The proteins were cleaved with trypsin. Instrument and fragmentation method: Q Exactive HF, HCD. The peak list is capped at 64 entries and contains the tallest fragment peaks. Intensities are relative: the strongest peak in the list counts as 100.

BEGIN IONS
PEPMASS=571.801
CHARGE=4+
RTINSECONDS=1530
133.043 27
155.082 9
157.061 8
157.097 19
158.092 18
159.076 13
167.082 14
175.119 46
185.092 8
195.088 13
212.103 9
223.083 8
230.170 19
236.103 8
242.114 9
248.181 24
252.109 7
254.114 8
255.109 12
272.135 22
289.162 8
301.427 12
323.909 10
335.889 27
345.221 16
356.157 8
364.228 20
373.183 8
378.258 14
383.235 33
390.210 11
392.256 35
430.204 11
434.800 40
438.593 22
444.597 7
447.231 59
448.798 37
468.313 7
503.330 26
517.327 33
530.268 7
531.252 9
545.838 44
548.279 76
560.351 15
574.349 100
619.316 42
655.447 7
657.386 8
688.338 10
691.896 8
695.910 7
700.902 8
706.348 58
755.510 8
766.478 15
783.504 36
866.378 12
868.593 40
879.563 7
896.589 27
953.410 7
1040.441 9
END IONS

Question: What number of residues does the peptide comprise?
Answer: Number of residues: 20.

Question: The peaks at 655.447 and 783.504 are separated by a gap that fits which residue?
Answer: A residue mass of 128.059, that of glutamine (Q), matches the observed gap of 128.057.

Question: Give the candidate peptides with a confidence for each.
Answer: (+229.16)-RVLGQLHGGPSSC(+57.02)SATGTNR - 99%

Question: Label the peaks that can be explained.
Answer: [(175.12, "y1"), (289.16, "y2"), (390.21, "y3"), (447.23, "y4"), (548.28, "y5"), (619.32, "y6"), (706.35, "y7"), (866.38, "y8"), (953.41, "y9"), (1040.44, "y10"), (655.45, "b4"), (783.50, "b5"), (392.26, "b5++"), (896.59, "b6"), (448.80, "b6++"), (517.33, "b7++"), (345.22, "b7+++"), (545.84, "b8++"), (364.23, "b8+++"), (574.35, "b9++"), (383.24, "b9+++"), (444.60, "b11+++"), (158.09, "y1-NH3"), (272.14, "y2-NH3"), (373.18, "y3-NH3"), (430.20, "y4-NH3"), (530.27, "y5-H2O"), (531.25, "y5-NH3"), (688.34, "y7-H2O"), (468.31, "b2-NH3"), (766.48, "b5-NH3"), (879.56, "b6-NH3"), (657.39, "b11-H2O++"), (700.90, "b12-H2O++"), (755.51, "a5"), (868.59, "a6"), (155.08, "internal GP"), (157.10, "internal PS-CO"), (159.08, "internal SA"), (167.08, "internal PS-H2O"), (185.09, "internal PS"), (195.09, "internal HG"), (212.10, "internal GGP"), (242.11, "internal GPS"), (252.11, "internal HGG"), (133.04, "immonium C(cam)"), (230.17, "intact tag")]

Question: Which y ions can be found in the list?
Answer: y1, y2, y3, y4, y5, y6, y7, y8, y9 and y10.